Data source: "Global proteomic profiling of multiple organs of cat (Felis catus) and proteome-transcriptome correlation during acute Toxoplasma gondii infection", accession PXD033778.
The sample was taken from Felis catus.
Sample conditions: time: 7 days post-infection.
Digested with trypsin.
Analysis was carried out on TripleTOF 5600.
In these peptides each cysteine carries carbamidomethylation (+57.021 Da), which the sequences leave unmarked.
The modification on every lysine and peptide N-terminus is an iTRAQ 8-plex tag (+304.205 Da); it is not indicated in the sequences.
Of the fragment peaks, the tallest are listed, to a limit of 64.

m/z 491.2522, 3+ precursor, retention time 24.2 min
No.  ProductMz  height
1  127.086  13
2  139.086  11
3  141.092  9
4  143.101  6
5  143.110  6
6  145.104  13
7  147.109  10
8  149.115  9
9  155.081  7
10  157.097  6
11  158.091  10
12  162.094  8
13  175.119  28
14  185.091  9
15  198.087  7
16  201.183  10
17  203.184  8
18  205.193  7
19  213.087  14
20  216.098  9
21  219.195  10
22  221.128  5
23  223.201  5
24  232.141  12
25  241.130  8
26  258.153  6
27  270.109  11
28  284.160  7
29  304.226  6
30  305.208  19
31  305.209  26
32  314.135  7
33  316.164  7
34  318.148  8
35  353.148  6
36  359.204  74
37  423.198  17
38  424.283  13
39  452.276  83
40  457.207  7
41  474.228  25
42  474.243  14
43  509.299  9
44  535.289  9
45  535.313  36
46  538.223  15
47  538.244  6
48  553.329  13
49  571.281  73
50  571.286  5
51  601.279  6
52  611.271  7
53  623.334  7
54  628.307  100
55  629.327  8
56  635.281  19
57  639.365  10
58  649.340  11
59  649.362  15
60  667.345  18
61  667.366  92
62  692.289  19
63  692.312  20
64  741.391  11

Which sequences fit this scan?
FTNIGPDTM(+15.99)R
Match probability: 0.99

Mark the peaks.
175.119 (y1+ +R); 423.198 (y3+ +TM(+15.99)); 538.223 (y4+ +D); 635.281 (y5+ +P); 318.148 (y5++); 692.312 (y6+ +G); 452.276 (b1+ +F); 553.329 (b2+ +T); 667.366 (b3+ +N); 158.091 (y1-NH3+); 258.153 (y2-CH4SO+); 359.204 (y3-CH4SO+); 474.228 (y4-CH4SO+); 571.281 (y5-CH4SO+); 628.307 (y6-CH4SO+); 741.391 (y7-CH4SO+); 535.313 (b2-H2O+); 649.362 (b3-H2O+); 424.283 (a1+); 639.365 (a3+); 270.109 (internal GPD); 314.135 (internal PDT)

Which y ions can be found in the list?
y1, y3, y4, y5 and y6.

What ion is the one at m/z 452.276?
m/z 452.276 is due to b1+, that is, the first residue (F), charge 1+.